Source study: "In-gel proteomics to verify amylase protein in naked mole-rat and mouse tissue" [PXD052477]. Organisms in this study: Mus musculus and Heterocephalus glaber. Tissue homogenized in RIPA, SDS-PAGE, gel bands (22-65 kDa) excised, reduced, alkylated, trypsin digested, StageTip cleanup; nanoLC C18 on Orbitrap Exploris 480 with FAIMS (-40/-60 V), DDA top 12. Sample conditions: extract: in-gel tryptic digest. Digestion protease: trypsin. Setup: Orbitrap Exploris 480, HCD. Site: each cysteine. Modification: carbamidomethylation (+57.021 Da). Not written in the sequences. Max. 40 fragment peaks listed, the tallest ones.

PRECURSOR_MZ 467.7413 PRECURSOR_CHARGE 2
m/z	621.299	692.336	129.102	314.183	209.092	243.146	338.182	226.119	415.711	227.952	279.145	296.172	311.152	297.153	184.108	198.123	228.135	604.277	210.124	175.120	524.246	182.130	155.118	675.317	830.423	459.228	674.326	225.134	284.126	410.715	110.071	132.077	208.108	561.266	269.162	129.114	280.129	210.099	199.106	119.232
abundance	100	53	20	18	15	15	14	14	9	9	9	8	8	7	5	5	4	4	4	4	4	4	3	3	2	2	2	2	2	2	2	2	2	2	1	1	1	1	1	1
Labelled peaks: 129.11 is R immonium, 175.12 is y1, 225.13 is b2-H2O, 226.12 is b2-NH3, 243.15 is b2, 284.13 is internal PGE, 296.17 is b3-H2O, 297.15 is b3-NH3, 311.15 is y5^2, 314.18 is b3, 338.18 is y2, 410.72 is y7^2, 459.23 is precursor-NH3^2, 524.25 is y4, 604.28 is y5-NH3, 621.30 is y5, 674.33 is y6-H2O, 692.34 is y6
What it could be:
- NKAPGEYR [99%]
PTMs: none
Elemental formula: C40H63N13O13
Measured neutral mass: 933.468 Da
Order not shown by the fragments: G5-E6